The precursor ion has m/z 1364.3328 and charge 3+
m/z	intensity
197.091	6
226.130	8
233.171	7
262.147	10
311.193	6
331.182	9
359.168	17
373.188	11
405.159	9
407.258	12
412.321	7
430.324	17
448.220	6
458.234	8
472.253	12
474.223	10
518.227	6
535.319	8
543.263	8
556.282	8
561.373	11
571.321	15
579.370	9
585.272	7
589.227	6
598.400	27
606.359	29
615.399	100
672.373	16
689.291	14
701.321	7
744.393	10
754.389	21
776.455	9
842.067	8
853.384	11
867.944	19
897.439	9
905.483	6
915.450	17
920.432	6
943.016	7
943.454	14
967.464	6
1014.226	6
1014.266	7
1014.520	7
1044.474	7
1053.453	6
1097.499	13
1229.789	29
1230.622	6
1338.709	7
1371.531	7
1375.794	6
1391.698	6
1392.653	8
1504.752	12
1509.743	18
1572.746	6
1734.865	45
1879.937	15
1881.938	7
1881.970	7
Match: NPFLVTNEVVDYISGGGFSNVFPQPSYQEEAVAQFLK (confidence 0.90)
Elemental formula: C189H276N44O58
Theoretical neutral mass: 4090.0000 Da
Mass error: -5.7 ppm
Bonds covered: 15 of 36
Stretches of unproven order: N1-F3, N7-E8, V10-Y12, S14-V21, P23-Q24, P25-E30, A31-V32, F35-K37
Explained peaks: 331.182 is a3, 359.168 is b3, 407.258 is y3, 448.220 is int(FSNV), 458.234 is int(NVFP), 472.253 is b4, 535.319 is y4, 571.321 is b5, 606.359 is y5, 672.373 is b6, 701.321 is int(PQPSYQ), 776.455 is y7, 867.944 is y15++, 897.439 is b8-H2O, 915.450 is b8, 1014.520 is b9, 1391.698 is b12, 1504.752 is b13, 1509.743 is y13, 1734.865 is y15, 1881.938 is y16

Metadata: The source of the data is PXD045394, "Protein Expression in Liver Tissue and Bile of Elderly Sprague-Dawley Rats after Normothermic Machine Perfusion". This sample is of Rattus norvegicus origin. Conditions of this sample: strain: Sprague-Dawley; material: liver tissue. Digest: trypsin. Run on impact II.